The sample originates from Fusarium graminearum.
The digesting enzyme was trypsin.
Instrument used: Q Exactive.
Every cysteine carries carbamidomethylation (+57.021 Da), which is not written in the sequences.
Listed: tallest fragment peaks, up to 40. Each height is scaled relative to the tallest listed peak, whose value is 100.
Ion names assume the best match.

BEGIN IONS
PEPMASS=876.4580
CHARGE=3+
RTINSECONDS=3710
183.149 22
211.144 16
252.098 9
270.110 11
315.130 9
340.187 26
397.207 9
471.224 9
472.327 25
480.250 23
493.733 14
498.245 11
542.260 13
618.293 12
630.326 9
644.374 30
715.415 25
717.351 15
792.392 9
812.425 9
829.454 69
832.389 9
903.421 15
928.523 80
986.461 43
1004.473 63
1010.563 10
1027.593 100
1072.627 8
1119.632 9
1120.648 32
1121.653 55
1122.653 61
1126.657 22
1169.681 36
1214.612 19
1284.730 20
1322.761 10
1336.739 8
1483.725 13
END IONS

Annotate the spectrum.
* 183.149 = internal PI-CO
* 211.144 = internal PI
* 340.187 = internal PIE
* 397.207 = internal PIEG
* 471.224 = b5
* 472.327 = y4
* 618.293 = b6
* 630.326 = internal PTGQFV
* 644.374 = y6
* 715.415 = y7
* 717.351 = b7
* 812.425 = y8-NH3
* 829.454 = y8
* 832.389 = b8
* 903.421 = b9
* 928.523 = y9
* 986.461 = b10-H2O
* 1004.473 = b10
* 1010.563 = y10-NH3
* 1027.593 = y10
* 1126.657 = y11
* 1214.612 = b12
* 1284.730 = y13
* 1483.725 = b15-H2O

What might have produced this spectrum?
SPTGQFVDATPIEGTVVVNAGDLLAR [98%]

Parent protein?
Fe2OG dioxygenase domain-containing protein (FUG_LOCUS122058, A0A4U9F6Z8, Gibberella zeae), residues 241 to 266.

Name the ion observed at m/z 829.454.
m/z 829.454 is assigned as y8, that is, the last 8 residues (NAGDLLAR), charge 1+.

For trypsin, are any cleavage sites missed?
None present.

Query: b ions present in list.
b5, b6, b7, b8, b9, b10 and b12.